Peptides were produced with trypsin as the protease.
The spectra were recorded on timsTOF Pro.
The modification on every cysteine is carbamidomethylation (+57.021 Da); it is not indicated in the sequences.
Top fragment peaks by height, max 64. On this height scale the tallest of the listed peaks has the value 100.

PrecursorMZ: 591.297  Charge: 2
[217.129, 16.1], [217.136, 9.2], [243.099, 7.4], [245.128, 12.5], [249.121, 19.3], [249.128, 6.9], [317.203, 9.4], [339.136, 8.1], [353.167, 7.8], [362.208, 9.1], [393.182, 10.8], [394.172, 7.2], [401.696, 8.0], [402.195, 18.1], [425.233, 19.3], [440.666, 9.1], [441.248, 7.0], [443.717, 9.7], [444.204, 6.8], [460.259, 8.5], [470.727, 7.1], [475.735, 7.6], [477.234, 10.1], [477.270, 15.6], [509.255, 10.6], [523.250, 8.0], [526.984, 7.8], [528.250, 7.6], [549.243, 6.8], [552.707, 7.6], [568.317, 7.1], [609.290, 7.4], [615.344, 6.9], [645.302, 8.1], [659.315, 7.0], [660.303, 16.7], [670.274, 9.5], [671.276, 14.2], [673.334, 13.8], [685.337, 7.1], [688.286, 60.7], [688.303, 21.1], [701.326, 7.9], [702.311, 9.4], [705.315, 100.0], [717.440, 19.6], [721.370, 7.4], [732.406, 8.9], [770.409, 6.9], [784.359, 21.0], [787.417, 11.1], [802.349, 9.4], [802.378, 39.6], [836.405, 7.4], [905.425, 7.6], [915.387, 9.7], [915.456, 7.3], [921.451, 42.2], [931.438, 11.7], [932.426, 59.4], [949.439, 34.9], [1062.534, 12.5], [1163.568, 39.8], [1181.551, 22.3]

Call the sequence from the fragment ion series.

Neutral precursor mass: 1180.579 Da, from m/z 591.297 at charge 2+.

b series | from N-terminus | start H+ (1.007):
b2 249.121: +248.114 = a gap that may be F + T (this step gives no order)
b3 362.208: +113.087 = L/I
b4 477.234: +115.026 = D
b6 705.315: +228.081 = a gap that may be M + P, or N + N (this step gives no order)
b7 802.378: +97.063 = P
b8 949.439: +147.061 = F
b9 1062.534: +113.095 = L/I
From the final b ion to the full peptide (MH+, water subtracted): 101.04 = T

So far the sequence reads <248.114>LD<228.081>PFLT, with masses in place of the unread parts. Leu and Ile weigh the same, so both are written L.

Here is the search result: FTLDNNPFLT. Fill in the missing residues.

- FT: calculated 248.116, observed 248.114
- NN: calculated 228.086, observed 228.081
Calculated mass 1180.576 Da; observed 1180.579 Da.

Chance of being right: 99%
Explained peaks: {"245.128": "int PF", "249.121": "b2", "362.208": "b3", "477.234": "b4", "477.270": "y4", "688.286": "b6-NH3", "705.315": "b6", "784.359": "b7-H2O", "802.378": "b7", "915.456": "y8-H2O", "921.451": "a8", "931.438": "b8-H2O", "932.426": "b8-NH3", "949.439": "b8", "1062.534": "b9"}